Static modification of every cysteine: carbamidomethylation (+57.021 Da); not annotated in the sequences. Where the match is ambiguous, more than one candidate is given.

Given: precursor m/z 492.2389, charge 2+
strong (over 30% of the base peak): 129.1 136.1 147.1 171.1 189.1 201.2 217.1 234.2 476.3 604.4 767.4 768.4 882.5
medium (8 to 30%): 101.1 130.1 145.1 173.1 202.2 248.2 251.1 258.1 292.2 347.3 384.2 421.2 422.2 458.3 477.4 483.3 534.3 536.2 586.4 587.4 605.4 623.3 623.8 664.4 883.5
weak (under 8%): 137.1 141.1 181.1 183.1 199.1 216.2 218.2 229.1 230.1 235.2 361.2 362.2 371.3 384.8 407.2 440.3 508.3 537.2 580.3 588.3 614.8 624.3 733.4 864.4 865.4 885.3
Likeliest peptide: TDYQEISK
Match confidence: 99%
Modifications: none
Precursor mass error: +2.5 ppm
Backbone bonds with an ion: 7 of 7
Source protein: DNA double-strand break repair protein Mre11 (mre11, A9A1G1)
Location: 251-258
Peak labels:
  129.1 y1-18
  136.1 immonium Y
  147.1 y1
  189.1 a2
  199.1 b2-18
  216.2 y2-18
  217.1 b2
  234.2 y2
  347.3 y3
  362.2 b3-18
  384.2 y6(2+)
  458.3 y4-18
  476.3 y4
  477.4 y4 13C
  483.3 p-18(2+)
  508.3 b4
  586.4 y5-18
  587.4 y5-17
  588.3 y5-17 13C
  604.4 y5
  605.4 y5 13C
  733.4 b6-17
  767.4 y6
  768.4 y6 13C
  864.4 y7-18
  882.5 y7
  883.5 y7 13C

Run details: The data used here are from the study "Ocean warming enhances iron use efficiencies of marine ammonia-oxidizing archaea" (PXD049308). Sample source (organism): Nitrosopumilus maritimus SCM1. Experimental condition: strain: SCM1; material: whole cells; medium: trace metal clean medium with 1 mM ammonia. Proteolysis was carried out with trypsin. Instrument: Orbitrap Fusion. MS2 resolution: low (0.5 m/z tolerance).